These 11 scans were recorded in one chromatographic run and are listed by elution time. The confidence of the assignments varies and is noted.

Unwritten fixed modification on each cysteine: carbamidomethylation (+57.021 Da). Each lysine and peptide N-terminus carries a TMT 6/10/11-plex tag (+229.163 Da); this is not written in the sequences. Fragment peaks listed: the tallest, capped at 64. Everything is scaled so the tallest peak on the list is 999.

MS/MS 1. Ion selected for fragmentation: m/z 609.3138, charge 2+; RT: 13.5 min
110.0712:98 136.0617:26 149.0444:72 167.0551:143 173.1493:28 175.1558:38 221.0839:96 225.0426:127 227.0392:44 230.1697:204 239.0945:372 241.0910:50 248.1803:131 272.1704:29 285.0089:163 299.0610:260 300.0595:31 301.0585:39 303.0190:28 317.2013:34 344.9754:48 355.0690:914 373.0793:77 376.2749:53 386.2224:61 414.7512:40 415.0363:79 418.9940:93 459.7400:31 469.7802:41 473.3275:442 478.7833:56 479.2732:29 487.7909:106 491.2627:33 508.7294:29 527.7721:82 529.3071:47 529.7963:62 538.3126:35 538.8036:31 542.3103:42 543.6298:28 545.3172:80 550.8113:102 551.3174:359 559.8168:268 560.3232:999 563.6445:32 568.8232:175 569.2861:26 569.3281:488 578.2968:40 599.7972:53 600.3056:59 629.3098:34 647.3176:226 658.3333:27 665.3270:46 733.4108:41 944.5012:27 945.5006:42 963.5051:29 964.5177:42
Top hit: SSSSS(+79.97)PK, probability 75%
Fragment matches: 230.17: intact tag; 317.20: b1; 376.27: y1; 386.22: b2-H2O; 473.33: y2; 491.26: b3; 560.32: parent-H3PO4 2+; 578.30: b4; 600.31: parent-H2O 2+; 647.32: b5-H3PO4

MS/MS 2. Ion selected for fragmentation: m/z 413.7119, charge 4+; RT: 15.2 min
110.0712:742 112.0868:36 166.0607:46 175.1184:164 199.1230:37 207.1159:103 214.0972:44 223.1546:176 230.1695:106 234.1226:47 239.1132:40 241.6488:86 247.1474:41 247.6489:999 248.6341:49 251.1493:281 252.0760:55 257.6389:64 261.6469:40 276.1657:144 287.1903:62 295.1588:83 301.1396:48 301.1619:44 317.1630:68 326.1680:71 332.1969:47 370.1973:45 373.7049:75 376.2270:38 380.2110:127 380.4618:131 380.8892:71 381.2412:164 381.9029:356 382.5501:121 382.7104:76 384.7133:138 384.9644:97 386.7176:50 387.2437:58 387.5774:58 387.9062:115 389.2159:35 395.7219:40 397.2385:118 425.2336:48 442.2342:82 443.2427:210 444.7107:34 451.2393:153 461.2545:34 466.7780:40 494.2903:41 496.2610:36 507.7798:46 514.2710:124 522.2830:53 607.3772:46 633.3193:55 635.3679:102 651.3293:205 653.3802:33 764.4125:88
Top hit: GSS(+79.97)PLHLHTHTR, probability 80%; GS(+79.97)SPLHLHTHTR, probability 20%
Fragment matches (first sequence): 110.07: Imm-H; 112.09: Imm-R-NH3; 175.12: y1; 207.12: y3 2+; 230.17: intact tag; 248.63: y4-H2O 2+; 257.64: y4 2+; 276.17: y2; 287.19: b1; 301.16: y7 3+; 317.16: y5-H2O 2+; 326.17: y5 2+; 373.70: y6-H2O 2+; 382.71: y6 2+; 389.22: parent-H3PO4 4+; 395.72: b6-H3PO4 2+; 442.23: y7-H2O 2+; 443.24: b3-H3PO4; 444.71: b6 2+; 451.24: y7 2+; 496.26: y4-H2O; 507.78: y8 2+; 514.27: y4; 633.32: y5-H2O; 651.33: y5; 653.38: b5-H3PO4; 764.41: y6

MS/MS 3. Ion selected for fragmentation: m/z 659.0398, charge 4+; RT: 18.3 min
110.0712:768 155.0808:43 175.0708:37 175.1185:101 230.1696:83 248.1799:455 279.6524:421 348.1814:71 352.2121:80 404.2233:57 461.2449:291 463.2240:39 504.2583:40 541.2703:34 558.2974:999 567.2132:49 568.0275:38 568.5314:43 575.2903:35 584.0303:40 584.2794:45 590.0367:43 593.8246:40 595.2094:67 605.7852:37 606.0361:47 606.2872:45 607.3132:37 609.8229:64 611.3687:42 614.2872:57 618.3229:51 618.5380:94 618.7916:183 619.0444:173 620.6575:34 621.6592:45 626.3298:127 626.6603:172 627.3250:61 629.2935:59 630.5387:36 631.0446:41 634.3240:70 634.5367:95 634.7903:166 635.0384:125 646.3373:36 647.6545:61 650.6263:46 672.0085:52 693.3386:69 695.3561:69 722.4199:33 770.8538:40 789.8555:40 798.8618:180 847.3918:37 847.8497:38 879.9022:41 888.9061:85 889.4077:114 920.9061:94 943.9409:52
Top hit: DSGSEHGGFAT(+79.97)GPGAGPM(+15.99)HPGAASR, probability 35%; DSGS(+79.97)EHGGFATGPGAGPM(+15.99)HPGAASR, probability 30%; DS(+79.97)GSEHGGFATGPGAGPM(+15.99)HPGAASR, probability 25%
Fragment matches (first sequence): 110.07: Imm-H; 155.08: internal GP; 175.12: y1; 230.17: intact tag; 279.65: y6 2+; 348.18: y7 2+; 404.22: y4; 461.24: y5; 541.27: y6-NH3; 558.30: y6; 695.36: y7; 798.86: b16-H3PO4 2+; 847.39: b17-H3PO4 2+; 847.85: b16 2+; 920.91: b18-H3PO4 2+

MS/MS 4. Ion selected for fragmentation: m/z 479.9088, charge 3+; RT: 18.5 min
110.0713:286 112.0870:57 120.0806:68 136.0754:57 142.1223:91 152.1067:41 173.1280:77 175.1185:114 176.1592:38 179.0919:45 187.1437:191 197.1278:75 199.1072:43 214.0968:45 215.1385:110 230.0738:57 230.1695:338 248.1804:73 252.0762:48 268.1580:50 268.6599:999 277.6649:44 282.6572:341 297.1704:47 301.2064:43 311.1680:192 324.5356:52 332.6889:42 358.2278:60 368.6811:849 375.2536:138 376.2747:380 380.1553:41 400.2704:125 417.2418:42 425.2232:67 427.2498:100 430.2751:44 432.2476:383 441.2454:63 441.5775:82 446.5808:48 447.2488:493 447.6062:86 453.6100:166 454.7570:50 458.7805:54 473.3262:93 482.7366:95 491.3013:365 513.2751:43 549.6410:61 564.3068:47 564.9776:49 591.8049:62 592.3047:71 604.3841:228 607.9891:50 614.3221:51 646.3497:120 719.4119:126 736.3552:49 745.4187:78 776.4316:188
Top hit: AGS(+79.97)HGDLDK, probability 99%
Modifications: phosphorylation on S3
Formula: C52[13C]8H99N14[15N]2O22P
Fragment matches: 110.07: Imm-H; 230.17: intact tag; 282.66: b4-H3PO4 2+; 301.21: b1; 311.17: b5-H3PO4 2+; 358.23: b2; 368.68: b6-H3PO4 2+; 376.27: y1; 425.22: b7-H3PO4 2+; 427.25: b3-H3PO4; 447.25: parent-H3PO4 3+; 482.74: b8-H3PO4 2+; 491.30: y2; 564.31: b4-H3PO4; 604.38: y3; 719.41: y4; 736.36: b6-H3PO4; 776.43: y5

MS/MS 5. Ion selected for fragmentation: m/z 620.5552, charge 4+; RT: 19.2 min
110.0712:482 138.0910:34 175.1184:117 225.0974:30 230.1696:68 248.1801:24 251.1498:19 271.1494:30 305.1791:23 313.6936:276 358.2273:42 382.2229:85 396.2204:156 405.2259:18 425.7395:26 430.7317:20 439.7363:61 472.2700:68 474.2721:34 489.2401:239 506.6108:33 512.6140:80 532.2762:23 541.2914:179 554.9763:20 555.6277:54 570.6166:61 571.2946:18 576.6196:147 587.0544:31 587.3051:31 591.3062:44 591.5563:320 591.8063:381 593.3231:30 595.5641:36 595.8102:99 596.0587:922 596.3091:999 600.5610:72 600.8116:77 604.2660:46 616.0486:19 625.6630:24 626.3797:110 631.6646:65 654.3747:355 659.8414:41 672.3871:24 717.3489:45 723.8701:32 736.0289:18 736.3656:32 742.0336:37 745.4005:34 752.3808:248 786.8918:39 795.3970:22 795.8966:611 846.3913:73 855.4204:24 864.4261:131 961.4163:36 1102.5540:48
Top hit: QNS(+79.97)IHSGQKDELDGQER, probability 95%
Modifications: phosphorylation on S3
Formula: C93[13C]8H166N29[15N]2O39P
Fragment matches: 110.07: Imm-H; 175.12: y1; 225.10: internal HS; 230.17: intact tag; 251.15: internal IH; 358.23: b1; 396.22: b5-H3PO4 2+; 439.74: b6-H3PO4 2+; 472.27: b2; 489.24: y4; 532.28: b8-H3PO4 2+; 541.29: b3-H3PO4; 576.62: y13 3+; 596.06: parent-H3PO4 4+; 596.31: parent-H3PO4 4+ isotope; 604.27: y5; 616.05: parent-H2O 4+; 654.37: b4-H3PO4; 659.84: y9 2+; 717.35: y6; 723.87: y10 2+; 752.38: y11 2+; 786.89: y12-H2O 2+; 795.90: y12 2+; 846.39: y7; 855.42: y13-H2O 2+; 864.43: y13 2+; 961.42: y8

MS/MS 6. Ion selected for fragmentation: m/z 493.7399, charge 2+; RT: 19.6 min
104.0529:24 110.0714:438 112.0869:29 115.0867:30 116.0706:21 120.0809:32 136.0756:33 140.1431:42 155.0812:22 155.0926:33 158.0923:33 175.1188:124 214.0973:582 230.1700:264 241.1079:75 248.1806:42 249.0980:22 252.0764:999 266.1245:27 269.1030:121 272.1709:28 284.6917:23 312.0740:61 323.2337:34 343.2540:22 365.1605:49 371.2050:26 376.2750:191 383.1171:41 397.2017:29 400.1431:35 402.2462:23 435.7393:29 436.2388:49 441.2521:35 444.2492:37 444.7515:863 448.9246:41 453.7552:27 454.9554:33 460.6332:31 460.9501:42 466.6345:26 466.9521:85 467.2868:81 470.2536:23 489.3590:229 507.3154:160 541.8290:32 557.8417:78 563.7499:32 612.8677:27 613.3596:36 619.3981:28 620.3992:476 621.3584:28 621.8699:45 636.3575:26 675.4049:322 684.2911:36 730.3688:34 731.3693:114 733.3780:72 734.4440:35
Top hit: unknown

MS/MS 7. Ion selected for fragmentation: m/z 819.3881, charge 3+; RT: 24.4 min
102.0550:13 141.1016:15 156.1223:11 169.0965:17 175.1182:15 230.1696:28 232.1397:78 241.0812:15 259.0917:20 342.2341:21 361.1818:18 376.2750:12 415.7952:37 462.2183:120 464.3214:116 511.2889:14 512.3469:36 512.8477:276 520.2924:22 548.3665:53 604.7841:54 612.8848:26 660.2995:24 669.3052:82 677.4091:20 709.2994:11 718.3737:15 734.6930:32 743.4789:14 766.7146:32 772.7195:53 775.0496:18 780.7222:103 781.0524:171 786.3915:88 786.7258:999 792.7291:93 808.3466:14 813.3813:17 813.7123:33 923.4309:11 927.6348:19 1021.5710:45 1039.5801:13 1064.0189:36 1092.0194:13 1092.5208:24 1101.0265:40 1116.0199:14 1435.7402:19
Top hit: S(+79.97)KSYDEGLDNYREEGR, probability 45%; SKS(+79.97)YDEGLDNYREEGR, probability 45%
Fragment matches (first sequence): 102.06: Imm-E; 175.12: y1; 230.17: intact tag; 232.14: y2; 241.08: internal EE-H2O; 259.09: internal EE; 361.18: y3; 462.22: y7 2+; 511.29: b5-H3PO4 2+; 604.78: y10 2+; 660.30: y11-H2O 2+; 669.31: y11 2+; 718.37: b9-H3PO4 2+; 743.48: b3-H3PO4; 786.73: parent-H3PO4 3+; 808.35: y13 2+; 813.38: parent-H2O 3+; 813.71: parent-NH3 3+; 923.43: y7; 1021.57: b5-H3PO4; 1064.02: b14-H3PO4 2+; 1092.52: b15-H3PO4 2+; 1435.74: b9-H3PO4

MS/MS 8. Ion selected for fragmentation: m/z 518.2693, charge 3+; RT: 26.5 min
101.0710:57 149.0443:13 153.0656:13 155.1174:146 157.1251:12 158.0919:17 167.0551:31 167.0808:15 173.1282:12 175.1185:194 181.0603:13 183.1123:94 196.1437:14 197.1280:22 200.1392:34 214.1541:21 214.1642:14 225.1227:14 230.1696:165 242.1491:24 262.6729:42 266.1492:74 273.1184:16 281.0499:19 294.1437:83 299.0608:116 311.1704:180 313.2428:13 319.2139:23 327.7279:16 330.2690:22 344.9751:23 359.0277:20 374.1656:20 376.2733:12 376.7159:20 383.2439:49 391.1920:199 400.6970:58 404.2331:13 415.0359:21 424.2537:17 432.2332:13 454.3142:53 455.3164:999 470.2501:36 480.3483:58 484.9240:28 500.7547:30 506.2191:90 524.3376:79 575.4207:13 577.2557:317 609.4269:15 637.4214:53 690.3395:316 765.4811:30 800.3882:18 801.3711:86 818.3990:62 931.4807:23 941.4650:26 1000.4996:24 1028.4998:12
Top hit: no peptide assigned

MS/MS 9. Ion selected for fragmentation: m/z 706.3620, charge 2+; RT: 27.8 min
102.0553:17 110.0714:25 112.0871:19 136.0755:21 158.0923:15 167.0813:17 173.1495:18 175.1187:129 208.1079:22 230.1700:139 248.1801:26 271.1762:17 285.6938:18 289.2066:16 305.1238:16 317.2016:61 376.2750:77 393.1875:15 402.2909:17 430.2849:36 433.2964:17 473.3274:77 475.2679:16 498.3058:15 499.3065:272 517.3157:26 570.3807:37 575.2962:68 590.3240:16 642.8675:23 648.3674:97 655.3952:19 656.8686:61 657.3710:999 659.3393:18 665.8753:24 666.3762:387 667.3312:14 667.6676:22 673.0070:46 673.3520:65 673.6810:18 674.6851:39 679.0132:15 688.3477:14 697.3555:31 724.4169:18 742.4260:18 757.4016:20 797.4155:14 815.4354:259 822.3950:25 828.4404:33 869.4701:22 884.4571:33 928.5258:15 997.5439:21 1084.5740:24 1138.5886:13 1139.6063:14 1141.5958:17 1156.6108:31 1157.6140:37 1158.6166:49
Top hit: SLS(+79.97)PGAGSSALR, probability 90%
Modifications: phosphorylation on S3
Formula: C53[13C]4H100N16[15N]O22P
Fragment matches: 112.09: Imm-R-NH3; 158.09: y1-NH3; 175.12: y1; 230.17: intact tag; 271.18: y2-NH3; 289.21: a1; 317.20: b1; 402.29: a2; 430.28: b2; 499.31: b3-H3PO4; 590.32: y6; 657.37: parent-H3PO4 2+; 697.36: parent-H2O 2+; 724.42: b6-H3PO4; 815.44: y9; 822.40: b6; 884.46: y10-H3PO4; 997.54: y11-H3PO4

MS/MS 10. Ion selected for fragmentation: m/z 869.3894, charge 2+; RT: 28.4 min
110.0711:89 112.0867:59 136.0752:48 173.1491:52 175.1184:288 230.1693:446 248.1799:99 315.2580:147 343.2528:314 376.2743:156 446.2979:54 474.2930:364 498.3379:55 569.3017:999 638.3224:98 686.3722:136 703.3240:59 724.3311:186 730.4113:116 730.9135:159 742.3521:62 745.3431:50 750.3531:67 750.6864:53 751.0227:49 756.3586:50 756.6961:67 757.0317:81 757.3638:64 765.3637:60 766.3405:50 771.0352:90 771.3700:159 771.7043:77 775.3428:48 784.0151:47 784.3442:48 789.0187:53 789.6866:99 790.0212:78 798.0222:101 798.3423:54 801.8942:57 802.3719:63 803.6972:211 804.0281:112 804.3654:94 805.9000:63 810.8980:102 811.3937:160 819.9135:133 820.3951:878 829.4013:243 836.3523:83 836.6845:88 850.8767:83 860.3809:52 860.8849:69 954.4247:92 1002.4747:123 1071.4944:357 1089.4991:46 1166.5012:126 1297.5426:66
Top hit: IMPDSNDS(+79.97)PPAER, probability 99%
Modifications: phosphorylation on S8
Formula: C66[13C]4H114N18[15N]O28PS
Fragment matches: 112.09: Imm-R-NH3; 175.12: y1; 230.17: intact tag; 315.26: a1; 343.25: b1; 446.30: a2; 474.29: b2; 569.30: y5; 638.32: y6-H3PO4; 686.37: b4; 820.40: parent-H3PO4 2+; 860.38: parent-H2O 2+; 860.88: parent-H2O 2+ isotope; 954.42: y9-H3PO4; 1002.47: b7; 1071.49: b8-H3PO4; 1166.50: y11-H3PO4; 1297.54: y12-H3PO4

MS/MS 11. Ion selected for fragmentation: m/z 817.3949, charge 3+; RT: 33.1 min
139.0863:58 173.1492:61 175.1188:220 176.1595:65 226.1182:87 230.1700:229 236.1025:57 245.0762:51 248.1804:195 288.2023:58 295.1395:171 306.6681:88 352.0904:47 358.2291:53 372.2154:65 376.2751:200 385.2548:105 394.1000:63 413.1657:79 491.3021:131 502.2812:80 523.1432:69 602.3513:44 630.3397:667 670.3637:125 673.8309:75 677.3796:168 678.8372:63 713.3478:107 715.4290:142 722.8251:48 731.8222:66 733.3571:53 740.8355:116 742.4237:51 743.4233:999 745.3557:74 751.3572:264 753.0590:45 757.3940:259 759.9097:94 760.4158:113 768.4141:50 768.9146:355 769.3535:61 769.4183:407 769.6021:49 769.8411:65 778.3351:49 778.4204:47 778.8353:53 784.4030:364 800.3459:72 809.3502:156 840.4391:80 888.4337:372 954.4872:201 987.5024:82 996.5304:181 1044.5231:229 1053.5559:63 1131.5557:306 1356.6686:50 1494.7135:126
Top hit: QGSQLPSS(+79.97)PQSGVMSGNNPIR, probability 90%; QGSQLPS(+79.97)SPQSGVMSGNNPIR, probability 5%
Modifications: phosphorylation on S8
Formula: C95[13C]4H166N30[15N]O37PS
Fragment matches (first sequence): 175.12: y1; 226.12: internal PQ; 230.17: intact tag; 288.20: y2; 352.09: internal PSS(+79.97); 358.23: b1; 385.25: y3; 502.28: b3; 630.34: b4; 670.36: y6; 678.84: y13 2+; 713.35: y14-H3PO4 2+; 715.43: a5; 743.42: b5; 757.39: y7; 888.43: y8; 987.50: y9; 996.53: b8-H3PO4; 1044.52: y10; 1131.56: y11; 1356.67: y13

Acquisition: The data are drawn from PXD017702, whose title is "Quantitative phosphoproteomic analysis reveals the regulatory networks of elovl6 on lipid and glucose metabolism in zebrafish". Taxon: Danio rerio. The sample: material: liver; extract: IMAC phosphopeptide enrichment; tmt mix: wild type and elovl6 knockout livers. Digest: trypsin. Which instrument and fragmentation? Q Exactive Plus and HCD.